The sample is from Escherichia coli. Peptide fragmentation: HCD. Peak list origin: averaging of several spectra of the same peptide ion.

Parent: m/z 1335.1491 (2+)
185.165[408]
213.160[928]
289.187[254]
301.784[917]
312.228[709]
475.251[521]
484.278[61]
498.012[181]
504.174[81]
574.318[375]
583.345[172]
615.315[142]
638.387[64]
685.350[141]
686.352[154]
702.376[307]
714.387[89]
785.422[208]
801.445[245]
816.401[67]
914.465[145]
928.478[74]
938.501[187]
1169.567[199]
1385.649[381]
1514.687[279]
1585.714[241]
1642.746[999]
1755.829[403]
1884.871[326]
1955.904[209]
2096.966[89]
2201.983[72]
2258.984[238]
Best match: VLVVGDMAELGAESEAC(+57.02)HVQVGEAAK
Posterior probability: 99%
Modified residues: carbamidomethylation on C17; Chemical formula: C112H185N31O40S2; Calculated mass: 2668.2837 Da; Cleavages seen: 19 of 25; Protein: UDP-N-acetylmuramoyl-tripeptide--D-alanyl-D-alanine ligase (murF, P11880); Residues: 355-380; Residues whose order the peaks leave open: V1-L2, S14-E15, A16-C17, G22-E23, A24-K26
Fragment annotation: 185.165 (a2) | 213.160 (b2) | 289.187 (y3) | 312.228 (b3) | 475.251 (y5) | 574.318 (y6) | 583.345 (b6) | 685.350 (y7-NH3) | 702.376 (y7) | 714.387 (b7) | 785.422 (b8) | 801.445 (y8) | 914.465 (b9) | 938.501 (y9) | 1169.567 (y11) | 1385.649 (y13) | 1514.687 (y14) | 1585.714 (y15) | 1642.746 (y16) | 1755.829 (y17) | 1884.871 (y18) | 1955.904 (y19) | 2201.983 (y21) | 2258.984 (y22)